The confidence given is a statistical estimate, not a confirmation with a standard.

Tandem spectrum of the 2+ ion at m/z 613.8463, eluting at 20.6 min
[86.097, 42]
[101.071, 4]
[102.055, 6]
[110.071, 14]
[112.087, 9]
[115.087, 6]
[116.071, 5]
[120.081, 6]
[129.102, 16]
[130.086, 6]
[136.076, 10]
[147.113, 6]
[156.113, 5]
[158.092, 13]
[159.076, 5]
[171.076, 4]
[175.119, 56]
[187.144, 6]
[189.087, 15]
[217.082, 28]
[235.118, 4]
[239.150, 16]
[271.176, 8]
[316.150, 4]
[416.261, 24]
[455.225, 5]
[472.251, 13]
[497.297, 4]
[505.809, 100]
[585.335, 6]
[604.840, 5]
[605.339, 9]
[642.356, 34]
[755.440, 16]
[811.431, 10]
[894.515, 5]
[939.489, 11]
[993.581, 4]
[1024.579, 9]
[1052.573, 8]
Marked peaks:
175.119  y1 +R
416.261  y4 +GAL
642.356  y6 +PE
755.440  y7 +L
505.809  y9++ +VR
217.082  b2 +SE
316.150  b3 +V
472.251  b4 +R
585.335  b5 +L
811.431  b7 +PE
939.489  b9 +GA
1052.573  b10 +L
158.092  y1-NH3
271.176  y2-NH3
894.515  y8-NH3
993.581  y9-NH3
497.297  y9-NH3++
455.225  b4-NH3
189.087  a2
1024.579  a10
604.840  precursor-H2O++
605.339  precursor-NH3++
86.097  imm(L/I)
102.055  imm(E)
112.087  imm(R-NH3)
Rank 1: SEVRLPEGALR (0.99)
Modified residues: none
Elemental formula: C52H91N17O17
Backbone bonds with an ion: 7 of 10
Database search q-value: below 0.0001
Organism: Aliivibrio salmonicida
Measured neutral mass: 1225.678 Da
Order not shown by the fragments: S1-E2, P6-E7, G8-A9

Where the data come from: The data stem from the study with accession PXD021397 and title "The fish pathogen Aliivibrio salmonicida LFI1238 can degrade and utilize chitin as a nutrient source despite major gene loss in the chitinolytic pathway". organism=Aliivibrio salmonicida LFI1238. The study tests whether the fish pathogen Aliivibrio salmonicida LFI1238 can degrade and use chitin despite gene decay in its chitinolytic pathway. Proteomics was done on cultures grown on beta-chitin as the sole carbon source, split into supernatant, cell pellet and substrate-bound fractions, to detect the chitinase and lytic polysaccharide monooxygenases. The sample: strain: LFI1238; medium: minimal medium with 1% beta-chitin as sole carbon source; time: mid-exponential phase. Cleaved with trypsin. Recorded with HCD fragmentation (instrument: Q Exactive).